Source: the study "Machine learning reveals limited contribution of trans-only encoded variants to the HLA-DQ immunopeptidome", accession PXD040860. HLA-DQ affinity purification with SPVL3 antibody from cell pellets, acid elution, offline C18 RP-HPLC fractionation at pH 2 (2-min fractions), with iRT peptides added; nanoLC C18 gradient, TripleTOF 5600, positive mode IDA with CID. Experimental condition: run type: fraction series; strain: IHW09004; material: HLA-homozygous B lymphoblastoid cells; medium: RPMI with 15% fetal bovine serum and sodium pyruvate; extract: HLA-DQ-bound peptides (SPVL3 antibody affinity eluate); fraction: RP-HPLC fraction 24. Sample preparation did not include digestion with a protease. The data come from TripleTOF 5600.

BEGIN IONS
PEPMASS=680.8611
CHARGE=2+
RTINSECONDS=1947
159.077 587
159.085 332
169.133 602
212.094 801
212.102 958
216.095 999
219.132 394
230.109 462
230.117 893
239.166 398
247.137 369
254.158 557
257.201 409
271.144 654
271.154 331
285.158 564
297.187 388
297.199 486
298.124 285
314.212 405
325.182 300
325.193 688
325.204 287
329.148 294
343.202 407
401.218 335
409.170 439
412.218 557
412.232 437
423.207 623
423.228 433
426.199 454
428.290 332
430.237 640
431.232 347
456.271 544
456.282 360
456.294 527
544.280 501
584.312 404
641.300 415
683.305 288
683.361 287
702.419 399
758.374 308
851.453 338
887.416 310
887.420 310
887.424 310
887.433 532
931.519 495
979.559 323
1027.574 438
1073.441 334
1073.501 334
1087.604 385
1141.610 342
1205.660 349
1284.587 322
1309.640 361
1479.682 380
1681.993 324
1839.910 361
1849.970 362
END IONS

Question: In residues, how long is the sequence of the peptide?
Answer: A total of 14 residues.

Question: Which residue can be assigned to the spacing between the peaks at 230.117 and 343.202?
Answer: Between the peaks lies a gap of 113.085, matching leucine or isoleucine (L/I), for which the residue mass is 113.084.

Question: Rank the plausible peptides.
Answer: AASLLFVDNPVGTG - confident, 99%

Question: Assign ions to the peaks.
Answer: 159.077 y2-H2O+; 212.102 b3-H2O+; 216.095 y3-H2O+; 230.117 b3+; 254.158 PVG internal; 314.212 SLL internal; 325.182 b4-H2O+; 329.148 VDN internal; 343.202 b4+; 412.218 y5-H2O+; 426.199 VDNP internal; 428.290 a5+; 430.237 y5+; 456.282 b5+; 544.280 y6+; 641.300 y7-H2O+; 702.419 b7+; 758.374 y8+; 887.424 y9-H2O+; 931.519 b9+

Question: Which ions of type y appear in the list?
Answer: y5, y6 and y8.

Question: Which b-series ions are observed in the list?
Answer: b3, b4, b5, b7 and b9.

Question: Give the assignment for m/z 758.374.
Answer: The signal at m/z 758.374 is annotated y8+: the last 8 residues (VDNPVGTG), charge 1+.

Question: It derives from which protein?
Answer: Retinoid-inducible serine carboxypeptidase (SCPEP1, Q9HB40), residues 108 to 121.